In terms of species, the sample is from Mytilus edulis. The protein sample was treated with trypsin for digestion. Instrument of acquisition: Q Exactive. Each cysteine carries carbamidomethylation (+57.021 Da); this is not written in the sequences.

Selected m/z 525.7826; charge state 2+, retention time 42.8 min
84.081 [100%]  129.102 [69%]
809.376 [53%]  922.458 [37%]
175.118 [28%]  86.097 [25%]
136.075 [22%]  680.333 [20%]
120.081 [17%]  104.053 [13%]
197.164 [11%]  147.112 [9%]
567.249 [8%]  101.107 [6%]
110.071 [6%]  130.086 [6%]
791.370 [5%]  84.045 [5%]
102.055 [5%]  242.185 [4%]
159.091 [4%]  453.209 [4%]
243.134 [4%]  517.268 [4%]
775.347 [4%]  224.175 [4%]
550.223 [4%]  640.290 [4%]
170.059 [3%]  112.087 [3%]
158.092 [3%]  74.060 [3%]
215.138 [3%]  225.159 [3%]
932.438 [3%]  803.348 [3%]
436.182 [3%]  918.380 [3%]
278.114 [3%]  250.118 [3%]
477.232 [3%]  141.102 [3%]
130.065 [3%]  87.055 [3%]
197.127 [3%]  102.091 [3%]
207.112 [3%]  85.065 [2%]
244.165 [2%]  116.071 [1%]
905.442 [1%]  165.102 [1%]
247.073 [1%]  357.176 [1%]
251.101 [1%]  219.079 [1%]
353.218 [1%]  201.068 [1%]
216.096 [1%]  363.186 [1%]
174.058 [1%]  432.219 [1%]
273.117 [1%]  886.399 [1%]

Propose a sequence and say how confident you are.
KLELNYDR
Probability: 0.99

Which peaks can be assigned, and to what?
84.045 [imm E-H2O]; 84.081 [imm K-NH3]; 86.097 [imm L/I]; 87.055 [imm N]; 101.107 [a1]; 102.055 [imm E]; 112.087 [imm R-NH3]; 136.075 [imm Y]; 158.092 [y1-NH3]; 175.118 [y1]; 215.138 [internal LE-CO]; 224.175 [b2-H2O]; 225.159 [b2-NH3]; 242.185 [b2]; 243.134 [internal LE]; 250.118 [internal NY-CO]; 273.117 [y2-NH3]; 278.114 [internal NY]; 353.218 [b3-H2O]; 357.176 [internal ELN]; 436.182 [y3-NH3]; 453.209 [y3]; 517.268 [parent-NH3 2+]; 550.223 [y4-NH3]; 567.249 [y4]; 680.333 [y5]; 791.370 [y6-H2O]; 809.376 [y6]; 922.458 [y7]
Probably mixed in: MDYYNTDK, 2+, precursor 525.22. Ions: 147.112 [y1]; 247.073 [b2]; 363.186 [y3]; 477.232 [y4]; 640.290 [y5]; 803.348 [y6]; 918.380 [y7]